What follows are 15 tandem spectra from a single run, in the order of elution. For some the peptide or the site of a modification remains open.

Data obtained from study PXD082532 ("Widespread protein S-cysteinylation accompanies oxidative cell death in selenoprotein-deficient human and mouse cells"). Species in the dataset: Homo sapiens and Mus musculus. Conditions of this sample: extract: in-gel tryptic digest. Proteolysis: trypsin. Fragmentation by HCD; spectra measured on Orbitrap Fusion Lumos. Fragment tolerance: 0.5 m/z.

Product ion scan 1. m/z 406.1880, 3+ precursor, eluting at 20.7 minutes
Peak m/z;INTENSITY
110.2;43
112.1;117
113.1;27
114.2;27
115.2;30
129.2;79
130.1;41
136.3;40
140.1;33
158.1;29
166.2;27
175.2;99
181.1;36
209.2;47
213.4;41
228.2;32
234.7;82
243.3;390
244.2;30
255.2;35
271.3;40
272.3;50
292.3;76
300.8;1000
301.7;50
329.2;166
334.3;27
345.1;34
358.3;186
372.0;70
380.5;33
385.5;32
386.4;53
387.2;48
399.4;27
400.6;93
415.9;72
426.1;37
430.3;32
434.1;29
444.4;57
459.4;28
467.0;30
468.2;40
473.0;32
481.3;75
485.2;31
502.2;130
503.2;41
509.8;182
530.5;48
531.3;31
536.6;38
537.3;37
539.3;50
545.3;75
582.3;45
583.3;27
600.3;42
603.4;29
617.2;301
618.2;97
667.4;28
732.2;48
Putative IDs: {"[Acetyl]-RGMDDDRGPR": "fair, 75%"}
Assigned peaks: 175.2 (y1); 272.3 (y2); 329.2 (y3); 243.3 (y4²⁺); 300.8 (y5²⁺); 358.3 (y6²⁺); 509.8 (y9²⁺); 502.2 (b4); 617.2 (b5); 732.2 (b6); 255.2 (y2-NH3); 228.2 (a2); 503.2 (b4 isotope); 618.2 (b5 isotope)

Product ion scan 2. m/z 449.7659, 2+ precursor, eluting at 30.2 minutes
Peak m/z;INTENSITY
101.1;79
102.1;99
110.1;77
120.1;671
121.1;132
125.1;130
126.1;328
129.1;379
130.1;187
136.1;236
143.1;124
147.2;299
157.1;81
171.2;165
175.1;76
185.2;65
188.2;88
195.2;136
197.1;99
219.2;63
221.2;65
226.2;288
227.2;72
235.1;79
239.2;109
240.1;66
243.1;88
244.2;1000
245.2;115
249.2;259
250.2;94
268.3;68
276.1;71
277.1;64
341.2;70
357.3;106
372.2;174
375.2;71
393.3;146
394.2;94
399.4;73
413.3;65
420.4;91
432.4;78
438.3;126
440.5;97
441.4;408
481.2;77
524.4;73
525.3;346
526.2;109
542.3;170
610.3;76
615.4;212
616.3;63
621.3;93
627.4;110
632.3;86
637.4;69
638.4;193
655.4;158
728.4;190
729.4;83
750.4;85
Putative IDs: {"[Acetyl]-KLEEIPK": "good, 90%"}
Assigned peaks: 147.2 (y1); 244.2 (y2); 357.3 (y3); 615.4 (y5); 728.4 (y6); 171.2 (b1); 413.3 (b3); 542.3 (b4); 655.4 (b5); 129.1 (y1-H2O); 226.2 (y2-H2O); 524.4 (b4-H2O); 525.3 (b4-NH3); 637.4 (b5-H2O); 638.4 (b5-NH3); 143.1 (a1); 627.4 (a5); 526.2 (b4-NH3 isotope); 616.3 (y5 isotope); 729.4 (y6 isotope)

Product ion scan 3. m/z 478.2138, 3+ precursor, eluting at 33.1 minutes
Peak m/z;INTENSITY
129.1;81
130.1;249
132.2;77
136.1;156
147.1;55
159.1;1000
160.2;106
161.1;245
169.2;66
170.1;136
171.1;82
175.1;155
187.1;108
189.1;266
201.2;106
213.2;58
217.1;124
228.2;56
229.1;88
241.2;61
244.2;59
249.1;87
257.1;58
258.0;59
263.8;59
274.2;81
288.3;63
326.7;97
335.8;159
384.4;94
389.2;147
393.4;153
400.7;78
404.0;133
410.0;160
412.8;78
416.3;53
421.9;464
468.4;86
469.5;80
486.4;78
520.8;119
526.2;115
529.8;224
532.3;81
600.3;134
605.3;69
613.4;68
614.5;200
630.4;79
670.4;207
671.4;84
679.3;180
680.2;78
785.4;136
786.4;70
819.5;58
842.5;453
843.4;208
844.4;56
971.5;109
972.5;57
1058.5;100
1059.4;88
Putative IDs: {"GMWSEGN[Deamidated]GSHTIR": "good, 90%"}
Assigned peaks: 175.1 (y1); 288.3 (y2); 389.2 (y3); 526.2 (y4); 263.8 (y4²⁺); 613.4 (y5); 670.4 (y6); 335.8 (y6²⁺); 785.4 (y7); 393.4 (y7²⁺); 842.5 (y8); 421.9 (y8²⁺); 971.5 (y9); 486.4 (y9²⁺); 1058.5 (y10); 529.8 (y10²⁺); 189.1 (b2); 326.7 (y6-H2O²⁺); 384.4 (y7-H2O²⁺); 412.8 (y8-H2O²⁺); 520.8 (y10-H2O²⁺); 679.3 (y12-H2O²⁺); 161.1 (a2); 159.1 (W immonium); 671.4 (y6 isotope); 786.4 (y7 isotope); 843.4 (y8 isotope); 972.5 (y9 isotope)

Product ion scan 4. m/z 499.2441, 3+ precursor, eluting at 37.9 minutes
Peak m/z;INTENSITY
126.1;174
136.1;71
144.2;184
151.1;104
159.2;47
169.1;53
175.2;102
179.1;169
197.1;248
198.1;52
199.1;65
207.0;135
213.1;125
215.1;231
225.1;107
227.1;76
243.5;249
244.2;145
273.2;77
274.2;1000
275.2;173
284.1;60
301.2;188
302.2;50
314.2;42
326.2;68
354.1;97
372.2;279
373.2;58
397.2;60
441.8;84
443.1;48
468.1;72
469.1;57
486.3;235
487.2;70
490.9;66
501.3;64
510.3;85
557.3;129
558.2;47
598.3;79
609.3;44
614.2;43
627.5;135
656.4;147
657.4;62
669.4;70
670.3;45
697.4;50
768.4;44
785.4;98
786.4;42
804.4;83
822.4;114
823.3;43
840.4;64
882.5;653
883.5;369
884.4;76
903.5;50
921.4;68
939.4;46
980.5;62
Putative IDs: {"[Acetyl]-EAAYHPEVAPDVR": "fair, 80%"}
Assigned peaks: 175.2 (y1); 274.2 (y2); 486.3 (y4); 557.3 (y5); 656.4 (y6); 785.4 (y7); 882.5 (y8); 441.8 (y8²⁺); 510.3 (y9²⁺); 627.5 (y11²⁺); 314.2 (b3); 614.2 (b5); 840.4 (b7); 939.4 (b8); 372.2 (y3-NH3); 768.4 (y7-NH3); 225.1 (b2-H2O); 921.4 (b8-H2O); 144.2 (a1); 215.1 (a2); 136.1 (Y immonium); 373.2 (y3-NH3 isotope); 487.2 (y4 isotope); 558.2 (y5 isotope); 657.4 (y6 isotope); 786.4 (y7 isotope); 883.5 (y8 isotope)

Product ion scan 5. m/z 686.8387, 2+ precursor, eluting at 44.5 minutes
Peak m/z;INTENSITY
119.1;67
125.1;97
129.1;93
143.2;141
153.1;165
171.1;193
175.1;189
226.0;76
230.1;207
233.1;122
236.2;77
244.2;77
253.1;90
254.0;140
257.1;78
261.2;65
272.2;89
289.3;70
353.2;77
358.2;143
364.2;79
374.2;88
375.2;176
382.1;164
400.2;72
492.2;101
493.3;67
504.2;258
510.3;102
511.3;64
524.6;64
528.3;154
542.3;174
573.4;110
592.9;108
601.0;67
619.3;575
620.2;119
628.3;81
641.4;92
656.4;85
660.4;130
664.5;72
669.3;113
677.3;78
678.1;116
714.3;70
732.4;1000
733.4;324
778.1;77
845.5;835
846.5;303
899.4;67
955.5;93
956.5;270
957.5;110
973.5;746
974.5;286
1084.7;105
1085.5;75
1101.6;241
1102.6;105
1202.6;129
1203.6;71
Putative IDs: {"[Acetyl]-GATQQILDEAER": "fair, 80%"}
Assigned peaks: 175.1 (y1); 375.2 (y3); 504.2 (y4); 619.3 (y5); 732.4 (y6); 845.5 (y7); 973.5 (y8); 1101.6 (y9); 1202.6 (y10); 171.1 (b2); 272.2 (b3); 400.2 (b4); 528.3 (b5); 641.4 (b6); 358.2 (y3-NH3); 714.3 (y6-H2O); 955.5 (y8-H2O); 956.5 (y8-NH3); 628.3 (y11-H2O²⁺); 153.1 (b2-H2O); 382.1 (b4-H2O); 510.3 (b5-H2O); 143.2 (a2); 244.2 (a3); 678.1 (prec-H2O²⁺); 620.2 (y5 isotope); 733.4 (y6 isotope); 846.5 (y7 isotope); 957.5 (y8-NH3 isotope); 974.5 (y8 isotope); 1102.6 (y9 isotope); 1203.6 (y10 isotope)

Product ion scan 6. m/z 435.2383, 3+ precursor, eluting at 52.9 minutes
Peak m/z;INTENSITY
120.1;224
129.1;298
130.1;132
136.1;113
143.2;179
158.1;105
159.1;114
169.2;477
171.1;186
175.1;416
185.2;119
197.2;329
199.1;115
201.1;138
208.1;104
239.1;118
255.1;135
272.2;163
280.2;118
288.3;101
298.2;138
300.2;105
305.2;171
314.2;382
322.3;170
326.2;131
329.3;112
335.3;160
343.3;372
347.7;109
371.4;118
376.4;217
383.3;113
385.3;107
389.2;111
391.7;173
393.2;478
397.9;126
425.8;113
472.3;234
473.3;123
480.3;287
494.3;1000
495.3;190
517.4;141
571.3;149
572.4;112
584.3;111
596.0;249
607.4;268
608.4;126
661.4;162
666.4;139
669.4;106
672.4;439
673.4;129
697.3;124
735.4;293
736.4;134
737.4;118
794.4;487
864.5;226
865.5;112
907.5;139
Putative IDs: no confident match

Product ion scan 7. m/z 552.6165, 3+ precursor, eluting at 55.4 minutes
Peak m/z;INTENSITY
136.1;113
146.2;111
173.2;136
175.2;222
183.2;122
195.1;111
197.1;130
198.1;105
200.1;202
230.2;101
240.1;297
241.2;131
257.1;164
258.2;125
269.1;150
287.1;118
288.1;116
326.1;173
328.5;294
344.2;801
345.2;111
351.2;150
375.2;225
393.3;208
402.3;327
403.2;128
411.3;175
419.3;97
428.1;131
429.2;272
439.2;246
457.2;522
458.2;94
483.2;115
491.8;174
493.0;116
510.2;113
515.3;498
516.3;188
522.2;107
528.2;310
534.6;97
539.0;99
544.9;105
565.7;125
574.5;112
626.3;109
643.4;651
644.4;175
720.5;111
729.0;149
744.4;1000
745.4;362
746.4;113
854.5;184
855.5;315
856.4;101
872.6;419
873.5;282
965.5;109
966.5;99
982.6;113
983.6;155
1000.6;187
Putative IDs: {"[Acetyl]-EDGLAQQQTQLNLR": "good, 85%"}
Assigned peaks: 175.2 (y1); 402.3 (y3); 515.3 (y4); 643.4 (y5); 744.4 (y6); 872.6 (y7); 1000.6 (y8); 287.1 (b2); 344.2 (b3); 457.2 (b4); 528.2 (b5); 855.5 (y7-NH3); 983.6 (y8-NH3); 269.1 (b2-H2O); 326.1 (b3-H2O); 439.2 (b4-H2O); 510.2 (b5-H2O); 458.2 (b4 isotope); 516.3 (y4 isotope); 644.4 (y5 isotope); 745.4 (y6 isotope); 856.4 (y7-NH3 isotope); 873.5 (y7 isotope)

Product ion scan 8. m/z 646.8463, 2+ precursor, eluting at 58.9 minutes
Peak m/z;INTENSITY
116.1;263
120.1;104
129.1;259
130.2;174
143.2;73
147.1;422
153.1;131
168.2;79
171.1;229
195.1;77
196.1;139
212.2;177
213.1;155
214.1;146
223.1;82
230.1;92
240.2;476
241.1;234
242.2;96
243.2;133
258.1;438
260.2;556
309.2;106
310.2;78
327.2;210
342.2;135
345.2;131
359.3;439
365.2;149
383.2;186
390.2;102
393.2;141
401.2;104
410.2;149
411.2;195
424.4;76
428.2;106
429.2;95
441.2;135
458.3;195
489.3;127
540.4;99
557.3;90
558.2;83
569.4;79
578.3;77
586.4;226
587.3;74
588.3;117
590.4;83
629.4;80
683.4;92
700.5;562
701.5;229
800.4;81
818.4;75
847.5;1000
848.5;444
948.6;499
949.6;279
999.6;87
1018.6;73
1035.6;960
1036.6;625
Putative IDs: {"[Acetyl]-TNSTFNQVVLK": "good, 85%"}
Assigned peaks: 147.1 (y1); 260.2 (y2); 359.3 (y3); 458.3 (y4); 586.4 (y5); 700.5 (y6); 847.5 (y7); 424.4 (y7²⁺); 948.6 (y8); 1035.6 (y9); 258.1 (b2); 345.2 (b3); 129.1 (y1-H2O); 243.2 (y2-NH3); 342.2 (y3-NH3); 569.4 (y5-NH3); 683.4 (y6-NH3); 1018.6 (y9-NH3); 240.2 (b2-H2O); 327.2 (b3-H2O); 428.2 (b4-H2O); 818.4 (b7-NH3); 116.1 (a1); 230.1 (a2); 120.1 (F immonium); 587.3 (y5 isotope); 701.5 (y6 isotope); 848.5 (y7 isotope); 949.6 (y8 isotope); 1036.6 (y9 isotope)

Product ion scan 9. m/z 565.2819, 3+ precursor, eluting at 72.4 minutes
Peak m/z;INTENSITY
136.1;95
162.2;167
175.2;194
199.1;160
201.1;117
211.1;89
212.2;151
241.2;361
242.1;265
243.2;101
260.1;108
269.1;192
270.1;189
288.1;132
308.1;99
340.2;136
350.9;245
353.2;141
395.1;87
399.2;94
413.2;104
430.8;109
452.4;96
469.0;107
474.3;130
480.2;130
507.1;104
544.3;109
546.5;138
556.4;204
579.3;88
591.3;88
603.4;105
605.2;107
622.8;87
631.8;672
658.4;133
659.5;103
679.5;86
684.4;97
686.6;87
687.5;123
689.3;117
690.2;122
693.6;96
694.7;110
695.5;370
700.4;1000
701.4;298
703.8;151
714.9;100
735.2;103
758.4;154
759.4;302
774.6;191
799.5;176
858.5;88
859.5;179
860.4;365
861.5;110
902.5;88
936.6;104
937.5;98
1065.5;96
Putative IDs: {"[Acetyl]-NMQNVEHVPLSLDR": "good, 85%"}
Assigned peaks: 175.2 (y1); 603.4 (y5); 700.4 (y6); 350.9 (y6²⁺); 799.5 (y7); 936.6 (y8); 469.0 (y8²⁺); 1065.5 (y9); 703.8 (y12²⁺); 288.1 (b2); 758.4 (b6); 546.5 (b9²⁺); 399.2 (b3-NH3); 260.1 (a2); 701.4 (y6 isotope)

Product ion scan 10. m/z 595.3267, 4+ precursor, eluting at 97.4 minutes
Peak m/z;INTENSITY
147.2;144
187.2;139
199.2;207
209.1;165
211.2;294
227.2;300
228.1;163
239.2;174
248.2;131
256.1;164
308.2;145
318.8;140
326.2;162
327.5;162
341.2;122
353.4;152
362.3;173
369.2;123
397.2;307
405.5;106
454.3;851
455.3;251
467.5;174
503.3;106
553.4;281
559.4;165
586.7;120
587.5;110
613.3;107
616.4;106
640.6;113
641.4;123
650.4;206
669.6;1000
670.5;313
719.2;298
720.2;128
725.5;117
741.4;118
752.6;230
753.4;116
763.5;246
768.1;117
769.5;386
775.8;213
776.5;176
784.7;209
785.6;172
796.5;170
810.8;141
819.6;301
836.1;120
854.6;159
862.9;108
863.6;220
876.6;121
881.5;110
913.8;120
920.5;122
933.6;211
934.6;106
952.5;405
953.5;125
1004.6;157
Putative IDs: {"[Delta:H(2)C(2)]-ISVAGVTSSNVGYLAHAIHQVTK": "good, 90%"}
Assigned peaks: 147.2 (y1); 248.2 (y2); 725.5 (y6); 796.5 (y7); 933.6 (y8); 467.5 (y8²⁺); 1004.6 (y9); 559.4 (y10²⁺); 669.6 (y12²⁺); 719.2 (y13²⁺); 819.6 (y15²⁺); 862.9 (y16²⁺); 913.8 (y17²⁺); 227.2 (b2); 326.2 (b3); 397.2 (b4); 454.3 (b5); 553.4 (b6); 741.4 (b8); 952.5 (b19²⁺); 209.1 (b2-H2O); 308.2 (b3-H2O); 455.3 (b5 isotope); 934.6 (y8 isotope)

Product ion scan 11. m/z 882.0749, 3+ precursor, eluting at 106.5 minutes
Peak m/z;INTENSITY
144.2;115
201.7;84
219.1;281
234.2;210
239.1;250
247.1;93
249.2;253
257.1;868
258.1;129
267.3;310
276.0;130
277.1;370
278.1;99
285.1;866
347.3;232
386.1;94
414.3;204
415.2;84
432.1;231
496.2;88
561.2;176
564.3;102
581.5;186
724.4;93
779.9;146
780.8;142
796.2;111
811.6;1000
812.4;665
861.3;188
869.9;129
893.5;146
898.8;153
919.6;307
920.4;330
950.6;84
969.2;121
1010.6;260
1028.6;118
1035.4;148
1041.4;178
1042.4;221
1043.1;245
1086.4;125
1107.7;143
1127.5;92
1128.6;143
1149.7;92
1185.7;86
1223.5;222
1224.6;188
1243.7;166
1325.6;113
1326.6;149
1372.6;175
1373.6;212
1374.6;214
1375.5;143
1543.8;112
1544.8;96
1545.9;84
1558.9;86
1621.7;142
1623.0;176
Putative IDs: {"[Acetyl]-ELFEFVTDPSITHENM[Oxidation]DAYLSK": "fair, 80%"}
Assigned peaks: 234.2 (y2); 347.3 (y3); 581.5 (y5); 1086.4 (y9); 1223.5 (y10); 1621.7 (y14); 811.6 (y14²⁺); 919.6 (y16²⁺); 969.2 (y17²⁺); 1042.4 (y18²⁺); 285.1 (b2); 432.1 (b3); 561.2 (b4); 779.9 (b13²⁺); 1149.7 (b19²⁺); 144.2 (a1); 257.1 (a2); 1224.6 (y10 isotope)

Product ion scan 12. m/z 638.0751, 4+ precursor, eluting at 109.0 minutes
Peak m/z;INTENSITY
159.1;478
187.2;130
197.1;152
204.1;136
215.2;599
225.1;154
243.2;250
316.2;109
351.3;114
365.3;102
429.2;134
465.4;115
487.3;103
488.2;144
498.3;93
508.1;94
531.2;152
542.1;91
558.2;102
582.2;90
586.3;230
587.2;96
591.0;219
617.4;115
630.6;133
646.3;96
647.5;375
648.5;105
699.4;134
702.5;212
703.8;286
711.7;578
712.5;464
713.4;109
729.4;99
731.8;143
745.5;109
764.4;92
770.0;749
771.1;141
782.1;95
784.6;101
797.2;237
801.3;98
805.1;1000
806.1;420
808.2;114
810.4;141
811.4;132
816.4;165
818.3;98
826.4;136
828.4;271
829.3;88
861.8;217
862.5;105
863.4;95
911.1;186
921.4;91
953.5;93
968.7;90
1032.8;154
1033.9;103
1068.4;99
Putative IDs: {"[Acetyl]-TVGGKEDVIWELLNHAQEHFGK": "fair, 80%"}
Assigned peaks: 204.1 (y2); 351.3 (y3); 488.2 (y4); 617.4 (y5); 745.5 (y6); 816.4 (y7); 953.5 (y8); 591.0 (y10²⁺); 647.5 (y11²⁺); 711.7 (y12²⁺); 805.1 (y13²⁺); 861.8 (y14²⁺); 911.1 (y15²⁺); 968.7 (y16²⁺); 770.0 (y20³⁺); 243.2 (b2); 729.4 (b7); 365.3 (b7²⁺); 828.4 (b8); 225.1 (b2-H2O); 810.4 (b8-H2O); 215.2 (a2); 159.1 (W immonium); 829.3 (b8 isotope)

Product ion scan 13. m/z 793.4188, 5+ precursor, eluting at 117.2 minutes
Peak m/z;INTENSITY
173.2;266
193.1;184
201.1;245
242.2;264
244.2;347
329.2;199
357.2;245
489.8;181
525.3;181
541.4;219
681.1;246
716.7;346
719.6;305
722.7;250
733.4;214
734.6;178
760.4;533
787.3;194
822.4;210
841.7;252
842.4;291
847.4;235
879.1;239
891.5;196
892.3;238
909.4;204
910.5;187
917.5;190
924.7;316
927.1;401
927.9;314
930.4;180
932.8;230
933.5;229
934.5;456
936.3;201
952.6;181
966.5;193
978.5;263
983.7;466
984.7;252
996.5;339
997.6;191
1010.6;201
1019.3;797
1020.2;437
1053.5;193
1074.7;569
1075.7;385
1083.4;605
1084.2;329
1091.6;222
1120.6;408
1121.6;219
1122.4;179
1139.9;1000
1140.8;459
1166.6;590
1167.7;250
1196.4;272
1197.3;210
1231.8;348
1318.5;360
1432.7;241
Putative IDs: {"LSAQLTHASSLGYN[Deamidated]GAILQALAVHLALQGESSSEHFLK": "fair, 80%"}
Assigned peaks: 760.4 (y6); 847.4 (y7); 934.5 (y8); 1120.6 (y10); 1432.7 (y13); 927.1 (y17²⁺); 983.7 (y18²⁺); 1019.3 (y19²⁺); 1083.4 (y20²⁺); 1139.9 (y21²⁺); 1196.4 (y22²⁺); 1231.8 (y23²⁺); 879.1 (y25³⁺); 933.5 (y26³⁺); 201.1 (b2); 822.4 (b8); 909.4 (b9); 996.5 (b10); 1166.6 (b12); 242.2 (y2-H2O); 917.5 (y8-NH3); 733.4 (b7-H2O); 978.5 (b10-H2O); 173.2 (a2); 244.2 (a3); 722.7 (y20³⁺ or b14²⁺); 891.5 (b9-H2O or y16²⁺); 1091.6 (b22²⁺ or b11-H2O); 997.6 (b10 isotope); 1121.6 (y10 isotope); 1167.7 (b12 isotope)

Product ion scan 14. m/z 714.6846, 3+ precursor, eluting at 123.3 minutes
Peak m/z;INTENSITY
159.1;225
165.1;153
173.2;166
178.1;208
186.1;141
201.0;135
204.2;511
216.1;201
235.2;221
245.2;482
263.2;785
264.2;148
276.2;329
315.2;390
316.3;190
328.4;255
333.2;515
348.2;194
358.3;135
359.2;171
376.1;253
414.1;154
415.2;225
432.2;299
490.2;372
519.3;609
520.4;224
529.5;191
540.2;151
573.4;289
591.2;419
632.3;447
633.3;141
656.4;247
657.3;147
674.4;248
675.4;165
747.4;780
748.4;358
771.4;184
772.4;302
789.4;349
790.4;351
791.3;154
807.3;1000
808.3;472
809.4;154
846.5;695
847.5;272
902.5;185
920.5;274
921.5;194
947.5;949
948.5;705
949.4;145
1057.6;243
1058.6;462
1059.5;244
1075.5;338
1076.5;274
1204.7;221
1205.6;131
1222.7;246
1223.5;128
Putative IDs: {"[Acetyl]-YGINTTDIFQTVDLWEGK": "fair, 75%"}
Assigned peaks: 204.2 (y2); 333.2 (y3); 519.3 (y4); 632.3 (y5); 747.4 (y6); 846.5 (y7); 947.5 (y8); 1075.5 (y9); 1222.7 (y10); 263.2 (b2); 376.1 (b3); 490.2 (b4); 591.2 (b5); 807.3 (b7); 920.5 (b8); 186.1 (y2-H2O); 315.2 (y3-H2O); 1057.6 (y9-H2O); 358.3 (b3-H2O); 674.4 (b6-H2O); 789.4 (b7-H2O); 790.4 (b7-NH3); 902.5 (b8-H2O); 178.1 (a1); 235.2 (a2); 348.2 (a3); 159.1 (W immonium); 520.4 (y4 isotope); 633.3 (y5 isotope); 748.4 (y6 isotope); 791.3 (b7-NH3 isotope); 808.3 (b7 isotope); 847.5 (y7 isotope); 921.5 (b8 isotope); 948.5 (y8 isotope); 1076.5 (y9 isotope); 1223.5 (y10 isotope)

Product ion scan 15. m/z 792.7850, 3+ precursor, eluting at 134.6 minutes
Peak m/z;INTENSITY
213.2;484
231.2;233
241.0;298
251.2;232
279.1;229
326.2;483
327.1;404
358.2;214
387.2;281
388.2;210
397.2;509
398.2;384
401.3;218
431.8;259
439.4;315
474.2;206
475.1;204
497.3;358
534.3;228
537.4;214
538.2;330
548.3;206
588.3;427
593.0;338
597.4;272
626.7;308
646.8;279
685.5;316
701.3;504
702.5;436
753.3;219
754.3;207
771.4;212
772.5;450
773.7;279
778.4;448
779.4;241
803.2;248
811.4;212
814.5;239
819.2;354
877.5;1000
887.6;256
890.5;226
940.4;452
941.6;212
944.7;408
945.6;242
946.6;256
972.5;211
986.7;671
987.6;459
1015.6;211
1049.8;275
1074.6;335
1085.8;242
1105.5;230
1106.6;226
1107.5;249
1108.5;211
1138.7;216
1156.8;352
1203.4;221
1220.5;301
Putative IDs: {"[Acetyl]-VHAELADVLTEAVVDSILAIKK": "speculative, 30%"}
Assigned peaks: 388.2 (y3); 685.5 (y6); 772.5 (y7); 887.6 (y8); 986.7 (y9); 1085.8 (y10); 1156.8 (y11); 1049.8 (y20²⁺); 279.1 (b2); 778.4 (b7); 877.5 (b8); 439.4 (b8²⁺); 1220.5 (b11); 646.8 (b12²⁺); 803.2 (b15²⁺); 1138.7 (y11-H2O); 972.5 (b9-H2O); 251.2 (a2); 773.7 (y7 isotope); 779.4 (b7 isotope); 987.6 (y9 isotope)